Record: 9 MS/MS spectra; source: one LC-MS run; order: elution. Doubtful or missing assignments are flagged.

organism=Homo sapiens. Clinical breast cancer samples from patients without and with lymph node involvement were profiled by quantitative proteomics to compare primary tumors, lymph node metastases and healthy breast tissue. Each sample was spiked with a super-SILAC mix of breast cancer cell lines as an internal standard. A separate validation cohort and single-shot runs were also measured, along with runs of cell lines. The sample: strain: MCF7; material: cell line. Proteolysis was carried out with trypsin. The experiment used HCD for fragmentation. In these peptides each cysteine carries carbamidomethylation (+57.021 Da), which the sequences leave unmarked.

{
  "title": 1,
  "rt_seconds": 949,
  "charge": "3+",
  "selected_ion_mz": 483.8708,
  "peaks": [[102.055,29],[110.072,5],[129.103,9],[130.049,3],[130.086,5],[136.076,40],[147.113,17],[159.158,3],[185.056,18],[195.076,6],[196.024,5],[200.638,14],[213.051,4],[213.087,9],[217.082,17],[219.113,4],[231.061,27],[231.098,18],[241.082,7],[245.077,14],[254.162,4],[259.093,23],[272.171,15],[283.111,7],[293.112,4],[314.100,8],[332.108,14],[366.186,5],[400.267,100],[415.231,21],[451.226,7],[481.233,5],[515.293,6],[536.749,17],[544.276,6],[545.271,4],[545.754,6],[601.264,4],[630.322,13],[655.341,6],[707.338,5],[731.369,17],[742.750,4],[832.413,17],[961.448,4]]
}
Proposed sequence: DN(+0.98)EEETTDDPRK, 99%
Theoretical neutral mass: 1448.5903 Da
Precursor error: +0.2 ppm
Backbone bonds with an ion: 9 of 11
Species: Homo sapiens
Neutral mass: 1448.591 Da
Ions assigned: 400.267 y3; 102.055 immonium E; 231.061 b2; 259.093 internal EE; 231.098 internal ET; 731.369 y6; 217.082 internal TD; 147.113 y1; 536.749 y9-H2O++; 832.413 y7; 332.108 a3; 245.077 internal N(+0.98)E; 200.638 y3++; 630.322 y5; 213.087 internal DP; 129.103 y1-H2O; 241.082 internal EE-H2O; 545.754 y9++; 515.293 y4; 481.233 y8++; 366.186 y6++; 130.086 y1-NH3; 961.448 y8; 213.051 b2-H2O; 601.264 y10-H2O++; 254.162 internal PR

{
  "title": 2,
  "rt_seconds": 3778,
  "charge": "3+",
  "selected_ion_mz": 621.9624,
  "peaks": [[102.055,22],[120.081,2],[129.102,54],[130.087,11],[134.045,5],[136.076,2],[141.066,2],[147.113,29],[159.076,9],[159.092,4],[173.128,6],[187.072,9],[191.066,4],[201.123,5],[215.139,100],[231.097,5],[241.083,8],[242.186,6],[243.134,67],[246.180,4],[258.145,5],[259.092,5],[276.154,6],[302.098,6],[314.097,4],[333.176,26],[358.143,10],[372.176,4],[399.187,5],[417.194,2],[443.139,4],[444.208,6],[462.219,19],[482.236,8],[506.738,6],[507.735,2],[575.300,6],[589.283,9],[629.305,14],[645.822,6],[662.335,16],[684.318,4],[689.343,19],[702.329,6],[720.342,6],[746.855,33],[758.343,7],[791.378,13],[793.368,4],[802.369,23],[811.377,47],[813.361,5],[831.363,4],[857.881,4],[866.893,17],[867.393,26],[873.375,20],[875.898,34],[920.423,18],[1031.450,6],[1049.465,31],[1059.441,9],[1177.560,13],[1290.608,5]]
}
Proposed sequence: IEEN(+0.98)SLKEEESIEGEK, 99%
Theoretical neutral mass: 1862.8633 Da
Precursor error: +1.1 ppm
Backbone bonds with an ion: 15 of 15
Species: Homo sapiens
Neutral mass: 1862.865 Da
Ions assigned: 215.139 a2; 243.134 b2; 129.102 y1-H2O; 811.377 y14++; 875.898 y15++; 746.855 y13++; 1049.465 y9; 147.113 y1; 333.176 y3; 867.393 y15-H2O++ iso1; 802.369 y14-H2O++; 102.055 immonium E; 689.343 y12++; 462.219 y4; 920.423 y8; 866.893 y15-H2O++; 662.335 y6; 791.378 y7; 1177.560 y10; 130.087 y1-NH3; 187.072 internal EG; 589.283 y10++; 159.076 internal EG-CO; 241.083 internal EE-H2O; 173.128 internal SL-CO; 444.208 y4-H2O; 575.300 y5; 1031.450 y9-H2O; 645.822 y11++; 242.186 internal LK; 276.154 y2; 231.097 internal EE-CO; 259.092 internal EE; 201.123 internal SL; 258.145 y2-H2O; 372.176 b3

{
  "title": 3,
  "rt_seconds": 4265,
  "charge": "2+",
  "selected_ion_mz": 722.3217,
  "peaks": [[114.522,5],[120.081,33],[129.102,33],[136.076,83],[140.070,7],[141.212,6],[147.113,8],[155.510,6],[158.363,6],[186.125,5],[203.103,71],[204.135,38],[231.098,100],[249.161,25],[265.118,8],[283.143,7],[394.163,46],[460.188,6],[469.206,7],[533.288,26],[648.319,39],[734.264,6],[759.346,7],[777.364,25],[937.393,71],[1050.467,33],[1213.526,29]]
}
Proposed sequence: TEYLCEN(+0.98)SLEGK, 99%
Theoretical neutral mass: 1442.6235 Da
Precursor error: +3.7 ppm
Backbone bonds with an ion: 8 of 11
Species: Homo sapiens
Neutral mass: 1442.629 Da
Ions assigned: 231.098 b2; 136.076 immonium Y; 203.103 a2; 937.393 y8; 394.163 b3; 648.319 y6; 204.135 y2; 129.102 y1-H2O; 1050.467 y9; 1213.526 y10; 533.288 y5; 777.364 y7; 147.113 y1; 469.206 y8++; 759.346 y7-H2O; 460.188 y8-H2O++; 186.125 y2-H2O

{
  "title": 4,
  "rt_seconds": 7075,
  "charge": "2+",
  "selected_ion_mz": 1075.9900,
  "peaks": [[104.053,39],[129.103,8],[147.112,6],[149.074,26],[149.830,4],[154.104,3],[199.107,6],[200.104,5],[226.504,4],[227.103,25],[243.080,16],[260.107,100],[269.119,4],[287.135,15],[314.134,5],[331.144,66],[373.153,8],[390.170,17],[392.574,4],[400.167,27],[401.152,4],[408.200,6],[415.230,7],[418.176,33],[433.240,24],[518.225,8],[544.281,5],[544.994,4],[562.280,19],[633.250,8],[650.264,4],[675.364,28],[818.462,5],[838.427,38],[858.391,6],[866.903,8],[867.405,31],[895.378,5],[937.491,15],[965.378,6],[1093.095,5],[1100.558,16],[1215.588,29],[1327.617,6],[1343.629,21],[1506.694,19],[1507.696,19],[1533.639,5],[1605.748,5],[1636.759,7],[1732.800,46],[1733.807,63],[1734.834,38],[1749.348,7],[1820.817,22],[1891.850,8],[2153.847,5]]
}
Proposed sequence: MQASPEYQ(+0.98)DYVYLEGTQK, 70% or MQASPEYQDYVYLEGTQK selected as M+1, 20%
Deamidation and a 13C precursor both add about 1 Da.
Species: Homo sapiens
Neutral mass: 2149.965 Da
Ions assigned, assuming the first: 260.107 b2; 331.144 b3; 1733.807 y14; 104.053 immonium M; 838.427 y7; 418.176 b4; 867.405 y14++; 1215.588 y10; 675.364 y6; 400.167 b4-H2O; 227.103 internal PE; 433.240 y4; 1820.817 y15; 562.280 y5; 1507.696 y12; 243.080 b2-NH3; 1100.558 y9; 937.491 y8; 287.135 internal QAS; 1891.850 y16; 129.103 y1-H2O; 1636.759 y13; 415.230 y4-H2O; 1327.617 y11-NH3; 199.107 internal PE-CO; 858.391 y14-H2O++; 147.112 y1; 314.134 internal SPE; 200.104 internal QA; 544.281 y5-H2O; 401.152 b4-NH3

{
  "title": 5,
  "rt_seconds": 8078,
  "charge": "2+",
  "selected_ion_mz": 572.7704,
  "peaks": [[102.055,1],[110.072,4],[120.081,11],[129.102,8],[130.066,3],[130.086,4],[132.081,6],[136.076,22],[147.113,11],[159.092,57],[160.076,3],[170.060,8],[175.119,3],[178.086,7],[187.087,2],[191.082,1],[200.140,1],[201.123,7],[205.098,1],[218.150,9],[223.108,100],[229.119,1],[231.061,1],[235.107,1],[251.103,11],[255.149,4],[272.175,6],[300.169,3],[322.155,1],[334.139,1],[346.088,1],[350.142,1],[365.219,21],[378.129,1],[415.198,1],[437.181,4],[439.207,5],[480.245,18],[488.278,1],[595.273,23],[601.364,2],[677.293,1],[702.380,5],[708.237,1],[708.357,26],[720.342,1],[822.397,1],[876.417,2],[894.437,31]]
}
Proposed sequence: SYWLDN(+0.98)FAK, 99%
Theoretical neutral mass: 1143.5237 Da
Precursor error: +2.2 ppm
Backbone bonds with an ion: 7 of 8
Species: Homo sapiens
Neutral mass: 1143.526 Da
Ions assigned: 223.108 a2; 159.092 immonium W; 894.437 y7; 708.357 y6; 595.273 y5; 136.076 immonium Y; 365.219 y3; 480.245 y4; 120.081 immonium F; 251.103 b2; 147.113 y1; 218.150 y2; 129.102 y1-H2O; 201.123 y2-NH3; 272.175 internal WL-CO; 439.207 y7-NH3++; 130.086 y1-NH3; 437.181 b3; 300.169 internal WL; 378.129 internal DN(+0.98)F; 415.198 internal WLD; 229.119 internal LD; 334.139 internal N(+0.98)FA; 231.061 internal DN(+0.98); 200.140 y2-H2O

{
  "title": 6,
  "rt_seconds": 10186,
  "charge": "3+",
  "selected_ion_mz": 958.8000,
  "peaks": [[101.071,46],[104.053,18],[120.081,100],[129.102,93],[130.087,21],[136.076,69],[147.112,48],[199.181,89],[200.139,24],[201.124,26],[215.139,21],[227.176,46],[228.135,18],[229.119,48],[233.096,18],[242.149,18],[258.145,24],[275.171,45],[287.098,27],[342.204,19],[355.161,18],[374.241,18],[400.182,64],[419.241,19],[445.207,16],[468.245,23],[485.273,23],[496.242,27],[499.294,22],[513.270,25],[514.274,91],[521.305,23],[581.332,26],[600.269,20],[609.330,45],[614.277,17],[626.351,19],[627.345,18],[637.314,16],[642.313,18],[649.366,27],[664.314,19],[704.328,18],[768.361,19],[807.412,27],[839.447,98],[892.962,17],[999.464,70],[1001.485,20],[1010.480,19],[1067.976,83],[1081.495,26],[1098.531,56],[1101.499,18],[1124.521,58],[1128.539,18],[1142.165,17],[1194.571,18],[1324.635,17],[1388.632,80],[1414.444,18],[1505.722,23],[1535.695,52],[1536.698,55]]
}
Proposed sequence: LLDGNLLDGQAEVFGSDDDHIQFVQK selected as M+1, 85% or LLDGN(+0.98)LLDGQAEVFGSDDDHIQFVQK, 5%
Deamidation and a 13C precursor both add about 1 Da.
Theoretical neutral mass: 2872.3879 Da
Backbone bonds with an ion: 13 of 25
Species: Homo sapiens
Neutral mass: 2873.378 Da (M+1 peak)
Ions assigned, assuming the first: 120.081 immonium F; 129.102 y1-H2O; 514.274 b5 iso1; 199.181 a2; 1067.976 y19++; 1388.632 y12; 400.182 internal LDGN; 1124.521 y20++; 1536.698 y13 iso1; 1535.695 y13; 147.112 y1; 229.119 internal LD; 227.176 b2; 101.071 immonium Q; 609.330 b6-NH3; 275.171 y2; 496.242 b5-NH3; 287.098 internal DGN; 649.366 y5; 201.124 internal LD-CO; 513.270 b5; 200.139 internal NL-CO; 258.145 y2-NH3; 485.273 a5; 521.305 y4; 130.087 y1-NH3; 1001.485 y18-H2O++; 1010.480 y18++; 768.361 y13++; 626.351 b6; 342.204 b3; 228.135 internal NL; 242.149 internal IQ; 374.241 y3; 614.277 y10-NH3++

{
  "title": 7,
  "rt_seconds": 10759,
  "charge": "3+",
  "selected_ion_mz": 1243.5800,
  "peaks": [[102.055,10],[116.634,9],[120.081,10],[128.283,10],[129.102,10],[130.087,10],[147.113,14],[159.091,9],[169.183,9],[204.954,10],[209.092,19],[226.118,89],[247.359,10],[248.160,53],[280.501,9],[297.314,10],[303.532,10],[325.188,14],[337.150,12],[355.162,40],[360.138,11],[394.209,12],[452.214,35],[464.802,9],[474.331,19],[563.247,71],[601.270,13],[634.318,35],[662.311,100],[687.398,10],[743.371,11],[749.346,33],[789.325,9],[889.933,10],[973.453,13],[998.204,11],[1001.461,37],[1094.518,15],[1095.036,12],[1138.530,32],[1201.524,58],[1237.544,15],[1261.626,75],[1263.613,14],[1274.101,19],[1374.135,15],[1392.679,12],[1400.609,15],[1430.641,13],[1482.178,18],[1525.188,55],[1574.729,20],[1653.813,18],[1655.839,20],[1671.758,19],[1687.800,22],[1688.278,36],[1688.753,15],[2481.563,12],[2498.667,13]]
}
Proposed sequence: QPEPQVSSEAESALSSVGCIADSHPEMESVDLITK selected as M+1, 65% or QPEPQ(+0.98)VSSEAESALSSVGCIADSHPEMESVDLITK, 20%
Deamidation and a 13C precursor both add about 1 Da.
Species: Homo sapiens
Neutral mass: 3727.718 Da (M+1 peak)
Ions assigned, assuming the first: 662.311 b6-NH3; 226.118 b2; 1261.626 y11; 563.247 b5-NH3; 1525.188 y29++; 248.160 y2; 355.162 b3; 1001.461 y18++; 452.214 b4; 749.346 b7-NH3; 1574.729 y30++; 1671.758 y15; 474.331 y4; 209.092 b2-NH3; 1094.518 y20++; 147.113 y1; 325.188 internal PQV; 337.150 b3-H2O; 743.371 y13++; 102.055 immonium E; 130.087 y1-NH3; 129.102 y1-H2O

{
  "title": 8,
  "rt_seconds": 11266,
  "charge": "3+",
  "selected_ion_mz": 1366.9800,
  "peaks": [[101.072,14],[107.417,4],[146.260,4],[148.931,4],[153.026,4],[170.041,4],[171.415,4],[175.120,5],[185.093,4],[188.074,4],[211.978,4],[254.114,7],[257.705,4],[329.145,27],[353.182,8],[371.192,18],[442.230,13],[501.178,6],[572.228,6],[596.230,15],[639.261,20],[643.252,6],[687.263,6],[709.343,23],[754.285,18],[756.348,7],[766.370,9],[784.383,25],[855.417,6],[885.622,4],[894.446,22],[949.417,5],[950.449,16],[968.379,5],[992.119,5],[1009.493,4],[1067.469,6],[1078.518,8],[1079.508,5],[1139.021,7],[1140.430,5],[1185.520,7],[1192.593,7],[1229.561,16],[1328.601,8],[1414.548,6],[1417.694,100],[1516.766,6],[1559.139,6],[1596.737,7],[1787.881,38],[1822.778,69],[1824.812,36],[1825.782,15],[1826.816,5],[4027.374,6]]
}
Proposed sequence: AEQLPSSAPQGSQQEQGEEESLPSSVPELQQLLCCTR selected as M+1, 85%
Theoretical neutral mass: 4096.8954 Da
Backbone bonds with an ion: 11 of 36
Species: Homo sapiens
Neutral mass: 4097.918 Da (M+1 peak)
Ions assigned: 1417.694 y11; 1787.881 y15; 329.145 b3; 784.383 b8; 709.343 y11++; 894.446 y15++; 371.192 internal EQL; 950.449 y7; 596.230 y4; 101.072 immonium Q; 442.230 b4; 766.370 b8-H2O; 1078.518 y8; 353.182 internal EQL-H2O; 1516.766 y12; 175.120 y1; 1009.493 b10; 185.093 internal PS

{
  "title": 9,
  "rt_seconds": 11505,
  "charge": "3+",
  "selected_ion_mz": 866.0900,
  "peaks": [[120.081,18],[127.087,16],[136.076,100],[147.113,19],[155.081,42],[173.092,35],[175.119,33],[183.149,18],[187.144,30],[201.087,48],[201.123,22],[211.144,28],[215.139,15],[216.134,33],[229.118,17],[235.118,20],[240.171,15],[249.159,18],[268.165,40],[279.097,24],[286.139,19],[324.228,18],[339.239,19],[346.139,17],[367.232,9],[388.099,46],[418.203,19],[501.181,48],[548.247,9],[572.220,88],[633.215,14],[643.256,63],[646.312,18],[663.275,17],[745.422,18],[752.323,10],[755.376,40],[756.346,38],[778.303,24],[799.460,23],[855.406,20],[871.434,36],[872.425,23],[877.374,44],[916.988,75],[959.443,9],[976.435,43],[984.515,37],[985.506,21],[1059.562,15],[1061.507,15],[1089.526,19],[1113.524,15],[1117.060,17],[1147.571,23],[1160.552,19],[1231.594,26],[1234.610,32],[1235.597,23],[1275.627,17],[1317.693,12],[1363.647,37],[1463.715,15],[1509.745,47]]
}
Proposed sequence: EAYDN(+0.98)GLPLLPHTLCAAILDQDR, 90%
Theoretical neutral mass: 2595.2639 Da
Precursor error: -6.1 ppm
Backbone bonds with an ion: 10 of 22
Species: Homo sapiens
Neutral mass: 2595.248 Da
Ions assigned: 136.076 immonium Y; 916.988 y16++; 201.087 b2; 1509.745 y13; 268.165 internal GLP; 755.376 y13++; 173.092 a2; 175.119 y1; 286.139 internal N(+0.98)GL; 418.203 y3; 324.228 internal LPL; 646.312 y5; 1117.060 y20++; 346.139 b3-H2O; 1275.627 y11; 1061.507 y9; 1059.562 y19++; 633.215 b6-H2O